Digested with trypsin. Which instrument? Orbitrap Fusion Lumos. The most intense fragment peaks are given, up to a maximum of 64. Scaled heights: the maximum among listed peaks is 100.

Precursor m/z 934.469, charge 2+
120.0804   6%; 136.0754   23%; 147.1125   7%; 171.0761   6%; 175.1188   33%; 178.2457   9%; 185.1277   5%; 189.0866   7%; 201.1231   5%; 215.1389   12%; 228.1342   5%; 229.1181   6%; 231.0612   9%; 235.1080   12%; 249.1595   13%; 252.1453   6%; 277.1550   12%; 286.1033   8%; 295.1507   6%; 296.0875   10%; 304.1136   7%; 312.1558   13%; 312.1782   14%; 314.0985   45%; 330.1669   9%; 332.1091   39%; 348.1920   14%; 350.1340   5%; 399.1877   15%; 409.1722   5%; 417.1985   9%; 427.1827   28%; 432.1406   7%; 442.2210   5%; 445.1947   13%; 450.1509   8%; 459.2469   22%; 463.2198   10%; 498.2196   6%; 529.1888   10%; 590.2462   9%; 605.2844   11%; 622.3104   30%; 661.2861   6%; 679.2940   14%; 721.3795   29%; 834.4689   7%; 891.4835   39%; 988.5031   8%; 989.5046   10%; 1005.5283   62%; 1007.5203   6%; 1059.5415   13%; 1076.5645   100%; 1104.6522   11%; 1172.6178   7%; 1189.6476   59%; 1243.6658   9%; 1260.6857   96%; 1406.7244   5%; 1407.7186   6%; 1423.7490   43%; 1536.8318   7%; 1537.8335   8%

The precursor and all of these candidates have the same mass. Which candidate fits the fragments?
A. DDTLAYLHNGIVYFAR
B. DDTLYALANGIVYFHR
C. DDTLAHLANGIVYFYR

Select B (DDTLYALANGIVYFHR).

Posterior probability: 0.99
What each peak is:
120.0804  imm F
136.0754  imm Y
175.1188  y1
185.1277  int AL
215.1389  int TL
231.0612  b2
235.1080  int YA
249.1595  int LY-CO
277.1550  int LY
295.1507  y2-NH3
304.1136  a3
312.1558  int DTL-H2O
312.1782  y2
314.0985  b3-H2O
330.1669  int DTL
332.1091  b3
348.1920  int LYA
417.1985  a4
427.1827  b4-H2O
442.2210  y3-NH3
445.1947  b4
459.2469  y3
590.2462  b5-H2O
605.2844  y4-NH3
622.3104  y4
661.2861  b6-H2O
679.2940  b6
721.3795  y5
834.4689  y6
891.4835  y7
988.5031  y8-NH3
1005.5283  y8
1059.5415  y9-NH3
1076.5645  y9
1172.6178  y10-NH3
1189.6476  y10
1243.6658  y11-NH3
1260.6857  y11
1406.7244  y12-NH3
1407.7186  y12-NH3 iso1
1423.7490  y12
1536.8318  y13
1537.8335  y13 iso1